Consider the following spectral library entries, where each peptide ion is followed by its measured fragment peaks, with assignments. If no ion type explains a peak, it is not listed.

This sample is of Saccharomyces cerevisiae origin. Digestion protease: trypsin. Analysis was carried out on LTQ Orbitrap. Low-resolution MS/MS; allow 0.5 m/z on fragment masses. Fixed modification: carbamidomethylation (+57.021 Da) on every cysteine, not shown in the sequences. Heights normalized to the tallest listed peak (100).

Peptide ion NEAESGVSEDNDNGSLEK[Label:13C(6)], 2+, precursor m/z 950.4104
315.2	3	b3
395.3	3	y3
444.3	5	b4
482.4	3	y4
539.4	6	y5
588.3	2	b6
653.3	8	y6
669.3	13	b7-H2O
670.3	14	b7-NH3
671.3	2	b7-NH3 isotope
687.3	21	b7
688.3	3	b7 isotope
768.4	6	y7
774.5	3	b8
829.0	12	y16 2+
882.6	10	y8
883.6	4	y8 isotope
997.5	22	y9
998.6	5	y9 isotope
1126.5	17	y10
1127.5	5	y10 isotope
1195.6	7	y11-H2O
1196.5	7	y11-NH3
1197.6	4	y11-NH3 isotope
1213.6	100	y11
1214.6	30	y11 isotope
1247.5	5	b12
1248.5	2	b12 isotope
1312.8	10	y12
1313.8	3	y12 isotope
1361.6	3	b13
1369.7	23	y13
1370.8	7	y13 isotope
1456.6	29	y14
1457.8	13	y14 isotope
1585.7	4	y15
1586.7	3	y15 isotope
Confidence in the match: 0.99